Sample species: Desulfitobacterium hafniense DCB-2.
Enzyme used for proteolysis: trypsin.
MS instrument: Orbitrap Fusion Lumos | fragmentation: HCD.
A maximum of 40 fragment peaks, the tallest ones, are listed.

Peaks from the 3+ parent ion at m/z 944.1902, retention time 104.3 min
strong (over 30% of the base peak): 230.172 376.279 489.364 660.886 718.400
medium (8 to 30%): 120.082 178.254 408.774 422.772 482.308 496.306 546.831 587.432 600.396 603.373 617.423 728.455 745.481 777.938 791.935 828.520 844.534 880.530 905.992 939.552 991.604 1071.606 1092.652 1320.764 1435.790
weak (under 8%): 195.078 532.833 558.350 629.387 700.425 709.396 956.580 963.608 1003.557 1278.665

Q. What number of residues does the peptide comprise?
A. A total of 17 residues.

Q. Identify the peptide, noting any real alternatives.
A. [TMT6plex]-K[TMT6plex]QEFTLDDFLDQM[Oxidation]QQLK[TMT6plex] (confidence 99%)

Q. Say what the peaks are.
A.
m/z 120.08: imm F
m/z 230.17: whole tag
m/z 376.28: y1
m/z 422.77: b3++
m/z 489.36: y2
m/z 496.31: b4++
m/z 546.83: b5++
m/z 587.43: b1
m/z 600.40: y3-NH3
m/z 603.37: b6++
m/z 617.42: y3
m/z 660.89: b7++
m/z 709.40: b8-H2O++
m/z 718.40: b8++
m/z 728.46: y4-NH3
m/z 745.48: y4
m/z 791.94: b9++
m/z 828.52: y5-CH4SO
m/z 844.53: b3
m/z 905.99: b11++
m/z 956.58: y6-CH4SO
m/z 963.61: a4
m/z 991.60: b4
m/z 1003.56: y6-NH3
m/z 1071.61: y7-CH4SO
m/z 1092.65: b5
m/z 1320.76: b7
m/z 1435.79: b8

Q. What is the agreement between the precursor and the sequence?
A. Using the theoretical m/z of 944.1803, one obtains an error of +10.5 ppm.

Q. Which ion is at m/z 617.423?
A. That peak, m/z 617.423, is y3: the last 3 residues (QLK), charge 1+.

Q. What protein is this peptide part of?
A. Signal recognition particle protein (ffh, B8FRL7), residues 323 to 339.

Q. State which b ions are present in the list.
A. b1, b3, b4, b5, b6, b7, b8, b9 and b11.